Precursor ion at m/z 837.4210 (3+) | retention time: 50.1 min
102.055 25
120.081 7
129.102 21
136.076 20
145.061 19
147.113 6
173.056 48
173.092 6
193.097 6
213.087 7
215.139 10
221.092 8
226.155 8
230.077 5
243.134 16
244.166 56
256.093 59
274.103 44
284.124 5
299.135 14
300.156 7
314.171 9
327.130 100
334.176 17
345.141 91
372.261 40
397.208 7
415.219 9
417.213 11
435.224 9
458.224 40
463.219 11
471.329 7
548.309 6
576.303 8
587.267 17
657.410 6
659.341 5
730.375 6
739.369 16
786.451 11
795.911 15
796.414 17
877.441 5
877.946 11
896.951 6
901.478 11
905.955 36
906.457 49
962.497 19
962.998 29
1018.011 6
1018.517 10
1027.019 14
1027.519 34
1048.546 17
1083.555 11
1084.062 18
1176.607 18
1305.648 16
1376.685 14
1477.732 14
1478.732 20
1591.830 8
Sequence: [+43.0058]-ETAIELGYLTAEQFDEWVKPK - 99%
Modified residues: carbamylation on the N-terminus | Elemental formula: C115H172N26O37 | Monoisotopic mass: 2509.2377 Da | Bond coverage: 20 of 20 | Protein: Fumarate hydratase, mitochondrial (FH, P07954) | Residues: 484-504 | Residues whose order the peaks leave open: none
Ion assignments: {"Imm-E": 102.055, "Imm-F": 120.081, "y1-H2O": 129.102, "Imm-Y": 136.076, "a1": 145.061, "y1": 147.113, "b1": 173.056, "TA internal": 173.092, "GY-CO internal": 193.097, "LT internal": 215.139, "GY internal": 221.092, "y2-H2O": 226.155, "IE internal": 243.134, "y2": 244.166, "b2-H2O": 256.093, "b2": 274.103, "ELG internal": 300.156, "AIE internal": 314.171, "b3-H2O": 327.130, "LGY internal": 334.176, "b3": 345.141, "y3": 372.261, "TAIE internal": 415.219, "GYLT internal": 435.224, "b4": 458.224, "ELGY internal": 463.219, "y4": 471.329, "b5": 587.267, "y5": 657.410, "y12^2": 739.369, "y6": 786.451, "y13^2": 795.911, "y13^2 M+1": 796.414, "y14^2": 877.441, "y14^2 M+1": 877.946, "y15-H2O^2": 896.951, "y7": 901.478, "y15^2": 905.955, "y15^2 M+1": 906.457, "y16^2": 962.497, "y16^2 M+1": 962.998, "y17-H2O^2": 1018.011, "y17-H2O^2 M+1": 1018.517, "y17^2": 1027.019, "y17^2 M+1": 1027.519, "y8": 1048.546, "y18^2": 1083.555, "y18^2 M+1": 1084.062, "y9": 1176.607, "y10": 1305.648, "y11": 1376.685, "y12": 1477.732, "y12 M+1": 1478.732}

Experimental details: Origin (species): Homo sapiens. Conditions of this sample: clinical group: histologically normal; time: fetal; material: ovary; extract: basic reversed-phase peptide fractionation; method: basic reversed-phase fractionation, LTQ Orbitrap Velos; fraction: 15. The enzyme used for digestion was trypsin. Fragmentation = HCD.